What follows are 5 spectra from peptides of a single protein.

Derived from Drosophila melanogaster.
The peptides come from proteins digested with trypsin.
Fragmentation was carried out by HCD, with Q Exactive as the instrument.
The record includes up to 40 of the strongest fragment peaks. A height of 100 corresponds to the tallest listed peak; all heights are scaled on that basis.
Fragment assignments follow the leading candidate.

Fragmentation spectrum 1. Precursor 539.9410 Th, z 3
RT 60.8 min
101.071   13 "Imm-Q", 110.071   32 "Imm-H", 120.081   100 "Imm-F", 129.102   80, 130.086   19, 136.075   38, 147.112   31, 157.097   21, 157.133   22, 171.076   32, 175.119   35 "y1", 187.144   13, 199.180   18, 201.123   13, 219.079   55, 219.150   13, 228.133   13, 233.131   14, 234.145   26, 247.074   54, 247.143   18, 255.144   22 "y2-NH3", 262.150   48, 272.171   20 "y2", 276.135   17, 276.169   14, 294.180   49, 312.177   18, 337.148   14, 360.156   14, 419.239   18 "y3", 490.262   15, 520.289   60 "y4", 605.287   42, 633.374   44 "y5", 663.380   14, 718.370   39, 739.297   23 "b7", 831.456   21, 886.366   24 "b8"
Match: TDQHAGEFVITFPR
Probability correct: 0.99
Other candidates: none close

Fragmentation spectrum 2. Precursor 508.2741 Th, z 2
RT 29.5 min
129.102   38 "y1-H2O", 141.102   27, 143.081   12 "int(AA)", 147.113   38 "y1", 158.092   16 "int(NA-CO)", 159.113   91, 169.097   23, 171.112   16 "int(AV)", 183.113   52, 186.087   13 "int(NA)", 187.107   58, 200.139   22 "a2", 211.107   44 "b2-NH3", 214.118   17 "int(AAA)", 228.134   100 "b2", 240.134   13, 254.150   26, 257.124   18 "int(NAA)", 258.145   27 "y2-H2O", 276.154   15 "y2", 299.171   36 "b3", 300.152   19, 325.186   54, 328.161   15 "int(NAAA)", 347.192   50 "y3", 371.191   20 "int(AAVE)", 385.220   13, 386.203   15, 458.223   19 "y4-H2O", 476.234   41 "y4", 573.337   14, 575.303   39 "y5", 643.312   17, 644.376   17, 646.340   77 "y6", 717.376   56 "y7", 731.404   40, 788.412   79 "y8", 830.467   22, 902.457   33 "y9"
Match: LNAAAVEAEK
Probability correct: 0.99
Other candidates: none close

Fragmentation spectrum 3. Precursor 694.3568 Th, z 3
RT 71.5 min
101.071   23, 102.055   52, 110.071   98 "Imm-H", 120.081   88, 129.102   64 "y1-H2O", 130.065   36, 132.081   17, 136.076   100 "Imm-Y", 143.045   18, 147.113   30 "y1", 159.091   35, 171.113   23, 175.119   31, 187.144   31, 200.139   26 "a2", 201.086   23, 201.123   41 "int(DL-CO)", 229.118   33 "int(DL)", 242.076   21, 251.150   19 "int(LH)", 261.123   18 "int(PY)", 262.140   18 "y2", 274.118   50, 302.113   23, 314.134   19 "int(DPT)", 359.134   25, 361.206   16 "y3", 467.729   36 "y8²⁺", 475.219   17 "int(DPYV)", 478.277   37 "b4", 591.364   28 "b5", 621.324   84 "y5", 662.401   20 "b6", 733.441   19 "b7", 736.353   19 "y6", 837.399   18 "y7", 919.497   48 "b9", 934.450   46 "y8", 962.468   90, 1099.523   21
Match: NLLHIAAADLDPTDPYVDK
Probability correct: 0.99
Other candidates: none close

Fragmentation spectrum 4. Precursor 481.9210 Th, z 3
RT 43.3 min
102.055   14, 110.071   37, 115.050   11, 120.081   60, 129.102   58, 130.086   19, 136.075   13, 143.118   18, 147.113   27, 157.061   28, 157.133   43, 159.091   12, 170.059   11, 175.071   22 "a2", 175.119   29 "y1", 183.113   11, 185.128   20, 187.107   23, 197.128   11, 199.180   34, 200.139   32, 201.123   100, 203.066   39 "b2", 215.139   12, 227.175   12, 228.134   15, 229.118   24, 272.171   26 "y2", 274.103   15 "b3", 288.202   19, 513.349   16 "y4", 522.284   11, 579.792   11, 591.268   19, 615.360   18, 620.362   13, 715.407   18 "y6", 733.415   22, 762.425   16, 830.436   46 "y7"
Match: SDAINIDSDLKPR
Probability correct: 0.99
Other candidates: none close

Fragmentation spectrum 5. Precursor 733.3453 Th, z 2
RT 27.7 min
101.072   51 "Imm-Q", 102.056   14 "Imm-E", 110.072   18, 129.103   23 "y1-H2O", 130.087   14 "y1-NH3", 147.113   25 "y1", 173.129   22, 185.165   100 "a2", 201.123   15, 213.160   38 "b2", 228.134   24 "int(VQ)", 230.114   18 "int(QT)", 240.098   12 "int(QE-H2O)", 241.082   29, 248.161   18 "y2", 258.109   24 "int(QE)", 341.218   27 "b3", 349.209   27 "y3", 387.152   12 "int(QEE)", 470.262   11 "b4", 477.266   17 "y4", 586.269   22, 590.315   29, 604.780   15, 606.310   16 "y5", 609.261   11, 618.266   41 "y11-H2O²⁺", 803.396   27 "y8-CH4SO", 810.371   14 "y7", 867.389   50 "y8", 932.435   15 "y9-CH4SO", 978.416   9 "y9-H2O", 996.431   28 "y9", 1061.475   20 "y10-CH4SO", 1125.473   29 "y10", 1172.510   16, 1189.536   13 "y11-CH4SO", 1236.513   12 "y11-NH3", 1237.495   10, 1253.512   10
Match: IVQEEGGM[Oxidation]EQTTK
Probability correct: 0.99
Other candidates: none close

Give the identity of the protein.
Lysine-specific demethylase 5 (Kdm5, Q9VMJ7).